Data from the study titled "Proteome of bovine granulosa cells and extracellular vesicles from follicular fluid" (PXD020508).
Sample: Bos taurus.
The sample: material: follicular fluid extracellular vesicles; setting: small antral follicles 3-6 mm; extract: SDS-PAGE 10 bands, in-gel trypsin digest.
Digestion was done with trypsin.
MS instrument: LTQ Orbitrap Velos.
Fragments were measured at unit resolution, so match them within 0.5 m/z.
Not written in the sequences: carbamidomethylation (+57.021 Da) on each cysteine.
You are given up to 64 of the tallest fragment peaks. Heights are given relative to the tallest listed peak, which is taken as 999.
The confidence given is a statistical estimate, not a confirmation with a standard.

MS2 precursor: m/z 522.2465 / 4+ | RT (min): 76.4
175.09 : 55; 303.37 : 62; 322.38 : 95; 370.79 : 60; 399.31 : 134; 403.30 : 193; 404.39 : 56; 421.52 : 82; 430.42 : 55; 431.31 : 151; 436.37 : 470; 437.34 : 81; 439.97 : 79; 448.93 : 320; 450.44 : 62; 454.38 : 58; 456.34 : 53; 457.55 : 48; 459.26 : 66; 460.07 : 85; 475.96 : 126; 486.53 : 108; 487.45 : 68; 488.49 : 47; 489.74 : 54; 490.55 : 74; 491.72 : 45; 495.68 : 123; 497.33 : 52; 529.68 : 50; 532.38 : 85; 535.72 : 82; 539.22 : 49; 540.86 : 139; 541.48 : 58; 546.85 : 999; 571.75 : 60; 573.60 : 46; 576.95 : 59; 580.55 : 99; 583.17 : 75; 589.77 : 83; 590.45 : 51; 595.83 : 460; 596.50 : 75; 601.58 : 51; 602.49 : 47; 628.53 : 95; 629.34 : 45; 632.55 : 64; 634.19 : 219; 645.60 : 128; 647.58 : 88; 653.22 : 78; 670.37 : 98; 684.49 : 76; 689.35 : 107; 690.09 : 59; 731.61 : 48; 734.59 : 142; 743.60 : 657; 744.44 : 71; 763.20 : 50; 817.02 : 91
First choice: EGDFIFSKEHPDTFNFR
Confidence: 99%
Could also be: none
Modified residues: none
Elemental formula: C96H132N24O29
Calculated mass: 2084.9592 Da
Bonds covered: 9 of 16
Taxon: Bos taurus
Observed mass: 2084.957 Da
Stretches of unproven order: E1-G2, D3-F4, S7-H10, P11-D12, T13-F14
Ions assigned: 546.85 = y13^3 | 743.60 = b13-18^2 | 436.37 = y3 | 595.83 = b10^2 or y14^3 | 448.93 = y7^2 | 634.19 = y15^3 | 431.31 = b4-18 or y10^3 | 689.35 = y11^2 | 322.38 = y2 | 817.02 = b14-18^2 | 460.07 = y11^3 | 437.34 = y3 isotope | 684.49 = y5 | 175.09 = y1 | 763.20 = y12^2